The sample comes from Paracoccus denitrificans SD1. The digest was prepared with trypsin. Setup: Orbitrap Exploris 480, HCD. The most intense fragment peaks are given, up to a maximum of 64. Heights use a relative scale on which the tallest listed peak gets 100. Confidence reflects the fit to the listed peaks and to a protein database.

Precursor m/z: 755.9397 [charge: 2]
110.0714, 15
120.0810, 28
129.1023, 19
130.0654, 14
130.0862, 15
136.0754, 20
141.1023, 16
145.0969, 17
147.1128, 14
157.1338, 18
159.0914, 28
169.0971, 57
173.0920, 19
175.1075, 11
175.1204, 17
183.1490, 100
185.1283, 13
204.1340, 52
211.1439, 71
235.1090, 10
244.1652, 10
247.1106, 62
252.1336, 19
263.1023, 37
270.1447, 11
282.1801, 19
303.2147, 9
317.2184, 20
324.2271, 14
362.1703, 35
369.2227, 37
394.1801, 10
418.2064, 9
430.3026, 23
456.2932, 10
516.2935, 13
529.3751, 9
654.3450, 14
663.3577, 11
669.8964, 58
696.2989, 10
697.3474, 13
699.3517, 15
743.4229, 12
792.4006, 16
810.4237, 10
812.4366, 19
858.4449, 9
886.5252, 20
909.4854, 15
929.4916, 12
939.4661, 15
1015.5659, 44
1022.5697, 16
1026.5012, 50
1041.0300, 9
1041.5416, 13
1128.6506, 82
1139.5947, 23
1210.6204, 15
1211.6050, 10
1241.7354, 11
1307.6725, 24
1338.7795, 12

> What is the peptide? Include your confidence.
{"ATPILEEDLVLIGK": "very high, 99%"}

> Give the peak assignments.
147.1128 y1; 204.1340 y2; 317.2184 y3; 430.3026 y4; 529.3751 y5; 886.5252 y8; 1015.5659 y9; 1128.6506 y10; 1241.7354 y11; 1338.7795 y12; 669.8964 y12 2+; 173.0920 b2; 270.1447 b3; 129.1023 y1-H2O; 130.0862 y1-NH3; 252.1336 b3-H2O; 145.0969 a2; 324.2271 internal-PIL

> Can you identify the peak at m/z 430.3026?
The peak at m/z 430.3026 is assigned to y4, which represents the last 4 residues (LIGK), charge 1+.

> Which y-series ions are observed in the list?
y1, y2, y3, y4, y5, y8, y9, y10, y11 and y12.

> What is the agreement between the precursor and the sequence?
The computed m/z is 755.9400; the error is therefore -0.4 ppm.

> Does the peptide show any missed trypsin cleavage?
Missed cleavages: none.